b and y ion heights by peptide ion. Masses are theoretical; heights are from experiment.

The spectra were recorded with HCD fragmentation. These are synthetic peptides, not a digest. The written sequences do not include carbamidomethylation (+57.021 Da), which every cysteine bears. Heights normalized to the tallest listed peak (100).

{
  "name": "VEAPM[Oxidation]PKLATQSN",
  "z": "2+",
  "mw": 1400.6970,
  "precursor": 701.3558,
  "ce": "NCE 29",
  "data": [[133.061, 41, "y1"], [220.093, 62, "y2"], [229.118, 83, "b2"], [300.155, 38, "b3"], [348.151, 11, "y3"], [449.199, 13, "y4"], [544.244, 12, "b5"], [551.782, 100, "y10++"], [587.300, 22, "y11++"], [635.329, 12, "b12++"], [858.468, 41, "y8"], [953.512, 17, "b9"], [1054.560, 10, "b10"], [1102.556, 32, "y10"], [1182.619, 13, "b11"]]
}

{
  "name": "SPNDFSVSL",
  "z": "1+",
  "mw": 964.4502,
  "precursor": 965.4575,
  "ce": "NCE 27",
  "data": [[185.092, 10, "b2"], [219.134, 5, "y2"], [299.135, 8, "b3"], [318.202, 2, "y3"], [405.234, 2, "y4"], [414.162, 100, "b4"], [552.303, 4, "y5"], [561.230, 95, "b5"], [648.262, 55, "b6"], [747.331, 54, "b7"], [834.363, 20, "b8"], [878.425, 6, "y8"]]
}

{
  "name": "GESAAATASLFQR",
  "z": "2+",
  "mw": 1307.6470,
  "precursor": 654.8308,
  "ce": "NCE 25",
  "data": [[175.119, 7, "y1"], [187.071, 17, "b2"], [274.103, 15, "b3"], [303.178, 7, "y2"], [345.140, 11, "b4"], [416.178, 20, "b5"], [450.246, 21, "y3"], [482.764, 1, "y9++"], [487.215, 15, "b6"], [518.283, 2, "y10++"], [561.799, 5, "y11++"], [563.330, 14, "y4"], [588.262, 8, "b7"], [626.320, 2, "y12++"], [650.362, 52, "y5"], [659.299, 5, "b8"], [721.399, 56, "y6"], [746.332, 2, "b9"], [822.447, 100, "y7"], [893.484, 100, "y8"], [964.521, 69, "y9"], [1035.558, 10, "y10"], [1122.590, 11, "y11"], [1134.543, 1, "b12"]]
}

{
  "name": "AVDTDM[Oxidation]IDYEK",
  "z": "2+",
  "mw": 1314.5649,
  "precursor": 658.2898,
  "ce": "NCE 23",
  "data": [[147.113, 8, "y1"], [171.113, 55, "b2"], [276.155, 8, "y2"], [286.140, 22, "b3"], [387.187, 8, "b4"], [439.219, 11, "y3"], [465.200, 3, "y7++"], [502.214, 4, "b5"], [515.724, 5, "y8++"], [554.246, 16, "y4"], [573.237, 37, "y9++"], [622.771, 12, "y10++"], [667.330, 9, "y5"], [762.334, 4, "b7"], [814.365, 10, "y6"], [877.361, 4, "b8"], [929.392, 22, "y7"], [1030.440, 26, "y8"], [1040.424, 2, "b9"], [1145.467, 100, "y9"], [1169.467, 2, "b10"]]
}

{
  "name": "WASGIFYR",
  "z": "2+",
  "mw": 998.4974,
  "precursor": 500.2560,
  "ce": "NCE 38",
  "data": [[175.119, 28, "y1"], [258.124, 9, "b2"], [338.182, 9, "y2"], [345.156, 2, "b3"], [485.251, 23, "y3"], [598.335, 9, "y4"], [655.356, 27, "y5"], [742.388, 100, "y6"], [813.425, 76, "y7"]]
}

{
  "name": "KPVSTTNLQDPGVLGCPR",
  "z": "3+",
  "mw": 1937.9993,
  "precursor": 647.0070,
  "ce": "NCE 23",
  "data": [[226.155, 5, "b2"], [272.172, 6, "y2"], [301.658, 3, "y5++"], [325.223, 7, "b3"], [364.701, 3, "b7++"], [412.255, 3, "b4"], [421.243, 9, "b8++"], [428.229, 100, "y8++"], [432.202, 5, "y3"], [485.272, 10, "b9++"], [485.742, 13, "y9++"], [489.224, 54, "y4"], [513.303, 3, "b5"], [542.785, 31, "b10++"], [549.772, 3, "y10++"], [591.312, 2, "b11++"], [602.308, 54, "y5"], [606.314, 2, "y11++"], [614.351, 4, "b6"], [619.822, 11, "b12++"], [669.357, 19, "b13++"], [701.376, 7, "y6"], [725.899, 7, "b14++"], [728.394, 19, "b7"], [754.409, 1, "b15++"], [758.398, 16, "y7"], [841.478, 18, "b8"], [855.451, 63, "y8"], [969.536, 12, "b9"], [970.477, 25, "y9"], [1084.563, 41, "b10"], [1098.536, 4, "y10"], [1238.638, 3, "b12"], [1337.706, 3, "b13"]]
}